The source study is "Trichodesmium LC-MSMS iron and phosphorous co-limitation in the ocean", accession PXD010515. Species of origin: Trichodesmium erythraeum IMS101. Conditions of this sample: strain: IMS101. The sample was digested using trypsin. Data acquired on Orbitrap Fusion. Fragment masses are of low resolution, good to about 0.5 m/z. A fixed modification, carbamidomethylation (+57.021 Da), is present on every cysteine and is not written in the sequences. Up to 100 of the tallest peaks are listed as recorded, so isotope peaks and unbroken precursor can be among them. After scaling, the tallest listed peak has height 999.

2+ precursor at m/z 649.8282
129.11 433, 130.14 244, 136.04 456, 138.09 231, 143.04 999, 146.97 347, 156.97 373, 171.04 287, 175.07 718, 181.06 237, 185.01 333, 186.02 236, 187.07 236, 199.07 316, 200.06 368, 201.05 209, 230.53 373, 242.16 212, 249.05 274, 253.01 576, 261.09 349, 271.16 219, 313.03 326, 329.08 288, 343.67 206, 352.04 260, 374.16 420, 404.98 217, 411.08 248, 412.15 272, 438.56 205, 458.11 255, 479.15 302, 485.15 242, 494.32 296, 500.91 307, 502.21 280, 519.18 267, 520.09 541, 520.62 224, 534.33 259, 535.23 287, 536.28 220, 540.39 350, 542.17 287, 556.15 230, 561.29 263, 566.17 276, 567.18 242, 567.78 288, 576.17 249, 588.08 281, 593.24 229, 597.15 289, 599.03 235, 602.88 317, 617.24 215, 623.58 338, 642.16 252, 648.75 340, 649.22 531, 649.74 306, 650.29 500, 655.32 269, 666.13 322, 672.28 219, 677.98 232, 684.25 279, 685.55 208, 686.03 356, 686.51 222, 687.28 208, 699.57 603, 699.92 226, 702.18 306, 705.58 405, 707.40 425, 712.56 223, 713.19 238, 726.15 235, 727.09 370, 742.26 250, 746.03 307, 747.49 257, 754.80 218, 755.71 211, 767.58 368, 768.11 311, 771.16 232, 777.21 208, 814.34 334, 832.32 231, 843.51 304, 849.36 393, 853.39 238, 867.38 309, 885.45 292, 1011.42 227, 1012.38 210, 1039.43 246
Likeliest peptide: HDTGWSLQLGGK
Certainty: good, 90%
Alternatives: -
Formula: C57H87N17O18
Calculated monoisotopic mass: 1297.6415 Da
Matched intensity: 12%
Bonds covered: 8 of 11
Protein: Glycosyl transferase, group 1 (Tery_2168, Q113C3)
Position in protein: 870-881
Organism: Trichodesmium erythraeum
Residues the ladder does not order: H1-D2, T3-G4
What each peak is:
| m/z | ion |
|---|---|
| 146.97 | y1 |
| 261.09 | y3 |
| 374.16 | y4 |
| 502.21 | y5 |
| 702.18 | y7 |
| 253.01 | b2 |
| 411.08 | b4 |
| 597.15 | b5 |
| 684.25 | b6 |
| 129.11 | y1-18 |
| 187.07 | y2-17 |